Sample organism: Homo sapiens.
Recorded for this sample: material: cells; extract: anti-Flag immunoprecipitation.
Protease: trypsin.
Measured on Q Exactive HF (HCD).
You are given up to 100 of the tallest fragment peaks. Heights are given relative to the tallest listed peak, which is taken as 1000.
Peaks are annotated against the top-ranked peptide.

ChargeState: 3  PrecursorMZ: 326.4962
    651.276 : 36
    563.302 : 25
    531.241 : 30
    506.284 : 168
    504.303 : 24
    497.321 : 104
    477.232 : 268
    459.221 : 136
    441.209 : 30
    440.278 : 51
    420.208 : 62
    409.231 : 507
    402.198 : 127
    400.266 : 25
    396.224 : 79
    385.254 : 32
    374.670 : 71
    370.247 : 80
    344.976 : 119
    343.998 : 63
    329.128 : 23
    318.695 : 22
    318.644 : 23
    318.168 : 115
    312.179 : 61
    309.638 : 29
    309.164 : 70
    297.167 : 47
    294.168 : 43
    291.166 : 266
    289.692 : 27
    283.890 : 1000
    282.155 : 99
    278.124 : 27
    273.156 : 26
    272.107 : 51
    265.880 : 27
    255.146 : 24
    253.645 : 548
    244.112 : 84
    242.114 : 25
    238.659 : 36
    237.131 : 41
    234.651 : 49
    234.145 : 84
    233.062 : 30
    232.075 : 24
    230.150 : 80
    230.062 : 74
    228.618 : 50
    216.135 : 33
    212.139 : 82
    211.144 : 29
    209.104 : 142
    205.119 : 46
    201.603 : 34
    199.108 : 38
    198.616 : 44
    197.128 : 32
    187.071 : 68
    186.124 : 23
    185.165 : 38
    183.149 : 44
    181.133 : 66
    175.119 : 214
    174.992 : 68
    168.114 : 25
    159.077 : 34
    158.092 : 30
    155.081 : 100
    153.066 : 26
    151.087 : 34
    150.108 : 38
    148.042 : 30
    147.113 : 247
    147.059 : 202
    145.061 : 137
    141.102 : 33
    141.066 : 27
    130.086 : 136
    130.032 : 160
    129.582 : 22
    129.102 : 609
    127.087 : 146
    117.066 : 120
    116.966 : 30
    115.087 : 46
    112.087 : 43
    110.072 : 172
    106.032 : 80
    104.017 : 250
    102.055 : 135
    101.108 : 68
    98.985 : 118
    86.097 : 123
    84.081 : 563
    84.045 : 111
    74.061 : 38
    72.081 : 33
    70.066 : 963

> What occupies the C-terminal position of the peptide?
It is lysine (K).

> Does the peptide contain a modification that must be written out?
Yes: propionamide on C4.

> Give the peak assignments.
147.113 y1 +K, 74.061 y1(2+), 234.145 y2 +S, 291.166 y3 +G, 420.208 y4 +E, 477.232 y5 +G, 651.276 y6 +C(+71.04), 374.670 y7(2+) +P, 230.150 b2 +KT, 129.102 y1-18, 130.086 y1-17, 216.135 y2-18, 273.156 y3-18, 402.198 y4-18, 201.603 y4-18(2+), 459.221 y5-18, 212.139 b2-18, 101.108 a1, 329.128 int(PC(+71.04)G), 70.066 immonium P, 84.045 immonium E-18, 84.081 immonium K-17, 102.055 immonium E

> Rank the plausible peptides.
KTPC(+71.04)GEGSK
Probability correct: 90%

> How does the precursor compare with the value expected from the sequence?
The mass error is +2.0 ppm, as the calculated m/z is 326.4955.

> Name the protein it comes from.
Small ribosomal subunit protein uS10 (RPS20, P60866), residues 67 to 75.

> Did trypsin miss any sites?
1 skipped, after K1.